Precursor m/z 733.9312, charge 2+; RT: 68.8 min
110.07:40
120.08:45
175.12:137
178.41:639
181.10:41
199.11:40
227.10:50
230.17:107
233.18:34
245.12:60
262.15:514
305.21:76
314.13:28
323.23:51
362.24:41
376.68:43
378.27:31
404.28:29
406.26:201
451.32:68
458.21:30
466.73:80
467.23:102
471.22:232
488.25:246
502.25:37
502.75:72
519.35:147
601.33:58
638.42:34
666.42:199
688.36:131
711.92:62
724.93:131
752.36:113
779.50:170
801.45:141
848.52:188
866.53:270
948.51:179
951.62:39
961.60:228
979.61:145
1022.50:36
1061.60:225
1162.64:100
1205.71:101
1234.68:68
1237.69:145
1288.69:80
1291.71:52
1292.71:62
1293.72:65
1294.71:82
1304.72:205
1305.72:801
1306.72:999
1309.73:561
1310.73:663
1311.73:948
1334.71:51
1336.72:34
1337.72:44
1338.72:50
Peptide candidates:
1. (tmtpro)-TLFLSIPESR, 0.99
Theoretical neutral mass: 1465.8465 Da; Share of listed intensity explained: 37%; Bonds covered: 8 of 9; Taxon: Homo sapiens; Measured neutral mass: 1465.848 Da; Order not shown by the fragments: P7-E8
Fragment assignments:
y2 262.15
b5 866.53
y4 488.25
y4-NH3 471.22
b6-H2O 961.60
y9 1061.60
b1 406.26
b3 666.42
b5-H2O 848.52
y8 948.51
b4 779.50
b2 519.35
b6 979.61
y7 801.45
y1 175.12
precursor-H2O²⁺ 724.93
y6 688.36
b8 1205.71
cleaved tag 305.21
y2-NH3 245.12
y5 601.33
imm. F 120.08
a6 951.62
a3 638.42
a1 378.27
internal PES 314.13

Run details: The sample was taken from Homo sapiens. The protease here was trypsin. Instrument: Orbitrap Fusion Lumos (fragmentation by HCD).